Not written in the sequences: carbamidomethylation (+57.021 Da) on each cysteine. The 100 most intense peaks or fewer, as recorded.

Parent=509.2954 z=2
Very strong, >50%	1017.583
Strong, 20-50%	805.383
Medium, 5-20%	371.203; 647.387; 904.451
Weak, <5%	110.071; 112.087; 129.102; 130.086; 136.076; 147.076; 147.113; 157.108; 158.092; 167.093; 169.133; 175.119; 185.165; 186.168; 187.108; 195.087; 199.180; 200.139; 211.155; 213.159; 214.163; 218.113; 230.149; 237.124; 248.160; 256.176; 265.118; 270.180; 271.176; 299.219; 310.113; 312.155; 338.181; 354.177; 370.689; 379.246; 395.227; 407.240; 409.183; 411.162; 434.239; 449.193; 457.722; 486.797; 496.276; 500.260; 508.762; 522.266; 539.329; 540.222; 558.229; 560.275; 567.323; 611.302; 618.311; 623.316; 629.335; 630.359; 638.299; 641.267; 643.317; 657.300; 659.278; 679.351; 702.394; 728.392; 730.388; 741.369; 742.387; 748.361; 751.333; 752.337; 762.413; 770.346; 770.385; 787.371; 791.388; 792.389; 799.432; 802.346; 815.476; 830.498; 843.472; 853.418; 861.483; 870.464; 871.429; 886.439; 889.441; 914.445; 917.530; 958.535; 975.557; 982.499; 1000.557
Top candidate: RVDPVYIR, 0.90
Modified residues: none; Chemical formula: C46H76N14O12; Theoretical neutral mass: 1016.5767 Da; Mass error: -0.5 ppm; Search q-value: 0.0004; Protein match: Acetyl-CoA carboxylase 1 (Acaca, Q5SWU9); Protein's organism: Mus musculus; Order not fixed by the main ion series: P4-V5
Assignments: imm(R-NH3) = 112.09 | imm(Y) = 136.08 | y1-H2O = 157.11 | y1-NH3 = 158.09 | y1 = 175.12 | b2 = 256.18 | y2-NH3 = 271.18 | b3-NH3 = 354.18 | b3 = 371.20 | y3-NH3 = 434.24 | a5 = 539.33 | b5 = 567.32 | y5-NH3 = 630.36 | y5 = 647.39 | a6 = 702.39 | b6 = 730.39 | y6 = 762.41 | a7 = 815.48 | b7 = 843.47 | y7 = 861.48 | parent = 1017.58

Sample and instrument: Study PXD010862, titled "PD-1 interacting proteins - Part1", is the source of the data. Organism(s): Mus musculus. Experimental condition: material: CD4+ effector T cells; extract: Strep-Tactin affinity purification of PD-1 complexes. Digest: trypsin. These spectra were measured on Orbitrap Fusion Lumos. Fragment peaks have been charge-reduced to 1+ wherever their charge could be determined.